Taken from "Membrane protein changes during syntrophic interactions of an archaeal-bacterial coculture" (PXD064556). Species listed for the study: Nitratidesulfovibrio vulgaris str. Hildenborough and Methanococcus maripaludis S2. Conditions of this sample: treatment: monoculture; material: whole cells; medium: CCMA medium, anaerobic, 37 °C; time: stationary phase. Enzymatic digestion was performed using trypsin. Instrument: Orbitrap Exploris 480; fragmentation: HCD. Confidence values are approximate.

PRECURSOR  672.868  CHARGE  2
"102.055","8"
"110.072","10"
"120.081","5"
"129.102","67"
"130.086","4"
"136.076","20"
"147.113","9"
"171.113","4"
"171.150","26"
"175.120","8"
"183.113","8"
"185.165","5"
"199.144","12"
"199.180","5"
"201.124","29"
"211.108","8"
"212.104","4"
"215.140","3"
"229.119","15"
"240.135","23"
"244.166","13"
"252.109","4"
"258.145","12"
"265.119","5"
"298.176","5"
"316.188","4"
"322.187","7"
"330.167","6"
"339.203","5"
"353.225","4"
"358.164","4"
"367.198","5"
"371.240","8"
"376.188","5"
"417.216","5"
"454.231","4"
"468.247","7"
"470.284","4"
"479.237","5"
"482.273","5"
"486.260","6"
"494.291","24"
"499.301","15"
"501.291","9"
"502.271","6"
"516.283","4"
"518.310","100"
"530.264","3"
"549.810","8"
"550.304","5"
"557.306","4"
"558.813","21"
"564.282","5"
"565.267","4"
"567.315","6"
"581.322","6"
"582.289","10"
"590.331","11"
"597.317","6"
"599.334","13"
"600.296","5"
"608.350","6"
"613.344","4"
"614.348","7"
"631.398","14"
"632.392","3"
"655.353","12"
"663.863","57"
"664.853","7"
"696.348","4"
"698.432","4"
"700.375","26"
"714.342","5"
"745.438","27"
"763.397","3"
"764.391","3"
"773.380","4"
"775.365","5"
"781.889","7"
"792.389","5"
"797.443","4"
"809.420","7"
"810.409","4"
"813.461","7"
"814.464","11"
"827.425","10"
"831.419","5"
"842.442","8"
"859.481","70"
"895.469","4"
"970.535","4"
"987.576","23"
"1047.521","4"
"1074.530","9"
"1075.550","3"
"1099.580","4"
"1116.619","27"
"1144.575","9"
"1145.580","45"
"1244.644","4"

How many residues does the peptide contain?
11 residues in total.

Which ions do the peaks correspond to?
y2 (322.187), y4 (518.310), y5 (631.398), y6 (745.438), y7 (859.481), y8 (987.576), y8++ (494.291), y9 (1116.619), y9++ (558.813), y10++ (608.350), b2 (229.119), b3 (358.164), b4 (486.260), b5 (600.296), b6 (714.342), b7 (827.425), b10++ (590.331), y4-NH3 (501.291), y7-NH3 (842.442), y8-NH3 (970.535), y9-NH3 (1099.580), y9-H2O++ (549.810), y9-NH3++ (550.304), y10-H2O++ (599.334), b2-H2O (211.108), b4-H2O (468.247), b5-H2O (582.289), b7-H2O (809.420), b7-NH3 (810.409), b8-NH3++ (454.231), b10-H2O++ (581.322), a1 (102.055), a2 (201.124), a3 (330.167), precursor-H2O++ (663.863), int. EK-H2O (240.135), int. EK (258.145), imm F (120.081)

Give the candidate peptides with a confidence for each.
EVEKNNIPVRF
Confidence: almost certain